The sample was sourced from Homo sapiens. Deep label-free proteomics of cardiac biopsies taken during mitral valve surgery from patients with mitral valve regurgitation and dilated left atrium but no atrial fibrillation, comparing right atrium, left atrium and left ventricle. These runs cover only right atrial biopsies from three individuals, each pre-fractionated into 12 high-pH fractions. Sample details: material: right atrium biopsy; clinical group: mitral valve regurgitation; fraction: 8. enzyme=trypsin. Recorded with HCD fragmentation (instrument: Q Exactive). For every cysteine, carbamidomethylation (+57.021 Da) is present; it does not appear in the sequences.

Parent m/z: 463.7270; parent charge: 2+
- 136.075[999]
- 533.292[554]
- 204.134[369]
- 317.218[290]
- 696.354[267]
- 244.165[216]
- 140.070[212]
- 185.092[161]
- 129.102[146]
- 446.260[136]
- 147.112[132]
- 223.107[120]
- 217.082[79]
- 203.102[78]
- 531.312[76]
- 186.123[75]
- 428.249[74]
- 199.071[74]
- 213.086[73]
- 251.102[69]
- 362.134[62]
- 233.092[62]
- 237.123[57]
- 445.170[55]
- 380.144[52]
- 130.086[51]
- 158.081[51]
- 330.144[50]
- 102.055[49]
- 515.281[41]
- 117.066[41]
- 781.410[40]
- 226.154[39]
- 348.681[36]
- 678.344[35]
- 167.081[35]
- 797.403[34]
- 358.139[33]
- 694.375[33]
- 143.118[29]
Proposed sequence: ETYSQ(+0.98)LGK
Reliability: 0.99
Elemental formula: C40H63N9O16
Calculated monoisotopic mass: 925.4393 Da
Mass error: +0.2 ppm
Bonds covered: 7 of 7
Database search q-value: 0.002
Protein's organism: Homo sapiens
Residues whose order the peaks leave open: none
Peak labels: Imm-Y (136.08); y5 (533.29); y2 (204.13); y3 (317.22); y6 (696.35); y1-H2O (129.10); y4 (446.26); y1 (147.11); internal-YS-CO (223.11); internal-SQ(+0.98) (217.08); a2 (203.10); y2-H2O (186.12); y4-H2O (428.25); internal-SQ(+0.98)-H2O (199.07); b2-H2O (213.09); internal-YS (251.10); internal-YSQ(+0.98)-H2O (362.13); internal-YS-H2O (233.09); internal-YSQ(+0.98) (380.14); y1-NH3 (130.09); a1 (102.06); y5-H2O (515.28); y6²⁺ (348.68); y6-H2O (678.34); y7 (797.40)